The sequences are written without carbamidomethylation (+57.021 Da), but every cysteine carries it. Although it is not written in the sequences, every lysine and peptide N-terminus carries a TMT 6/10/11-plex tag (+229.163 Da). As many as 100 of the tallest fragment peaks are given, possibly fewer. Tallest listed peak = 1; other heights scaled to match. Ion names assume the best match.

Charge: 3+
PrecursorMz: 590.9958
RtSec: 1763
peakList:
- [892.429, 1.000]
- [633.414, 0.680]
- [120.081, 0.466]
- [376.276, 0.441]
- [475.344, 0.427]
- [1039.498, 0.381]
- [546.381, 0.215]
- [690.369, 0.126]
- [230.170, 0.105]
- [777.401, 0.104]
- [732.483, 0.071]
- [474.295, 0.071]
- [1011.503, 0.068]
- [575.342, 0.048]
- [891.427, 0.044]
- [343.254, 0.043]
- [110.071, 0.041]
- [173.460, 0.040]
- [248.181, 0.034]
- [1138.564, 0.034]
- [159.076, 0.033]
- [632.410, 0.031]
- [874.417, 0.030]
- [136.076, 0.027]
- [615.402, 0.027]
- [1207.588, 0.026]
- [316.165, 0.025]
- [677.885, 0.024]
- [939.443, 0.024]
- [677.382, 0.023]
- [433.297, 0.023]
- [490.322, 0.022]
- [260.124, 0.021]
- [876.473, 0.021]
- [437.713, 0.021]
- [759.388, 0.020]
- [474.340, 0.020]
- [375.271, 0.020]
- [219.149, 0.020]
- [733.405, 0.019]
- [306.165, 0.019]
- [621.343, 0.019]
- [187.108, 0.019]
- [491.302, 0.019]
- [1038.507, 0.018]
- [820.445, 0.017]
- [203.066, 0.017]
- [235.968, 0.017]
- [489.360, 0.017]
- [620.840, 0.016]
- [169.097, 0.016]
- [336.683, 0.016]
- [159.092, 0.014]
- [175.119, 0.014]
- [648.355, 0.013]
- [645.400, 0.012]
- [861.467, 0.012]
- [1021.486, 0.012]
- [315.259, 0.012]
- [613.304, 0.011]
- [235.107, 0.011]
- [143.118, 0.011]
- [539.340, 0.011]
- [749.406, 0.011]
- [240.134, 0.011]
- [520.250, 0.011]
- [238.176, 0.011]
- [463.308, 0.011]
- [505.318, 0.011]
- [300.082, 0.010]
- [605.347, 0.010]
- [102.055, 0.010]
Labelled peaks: 120.081 imm(F), 159.076 int SA, 169.097 int VS-H2O, 187.108 int VS, 203.066 int DS, 230.170 intact tag, 238.176 y2(2+), 315.259 a1, 343.254 b1, 376.276 y1, 474.295 b2, 475.344 y2, 546.381 y3, 575.342 b3, 615.402 y4-H2O, 633.414 y4, 690.369 b4, 732.483 y5, 749.406 a5, 759.388 b5-H2O, 777.401 b5, 874.417 b6-H2O, 892.429 b6, 1011.503 a7, 1021.486 b7-H2O, 1039.498 b7, 1138.564 b8, 1207.588 b9-H2O
Possible identities:
#1 LMTDSDFVSAVK | almost certain, 99%
Modified residues: only the fixed ones | Theoretical neutral mass: 1769.9639 Da | Precursor mass error: +0.9 ppm | Bond coverage: 11 of 11 | From protein: A-kinase anchor protein 4 (AKAP4, Q5JQC9) | Residues: 397-408 | Organism: Homo sapiens | Measured neutral mass: 1769.966 Da | Termini: one end was not made by the enzyme | Order not shown by the fragments: none

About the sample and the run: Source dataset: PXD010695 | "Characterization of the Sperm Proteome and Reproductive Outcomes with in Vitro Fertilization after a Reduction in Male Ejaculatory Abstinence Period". Species of origin: Homo sapiens. Recorded for this sample: material: sperm from semen; clinical group: normal. The digest was prepared with trypsin. Fragmentation: HCD; instrument: Orbitrap Fusion.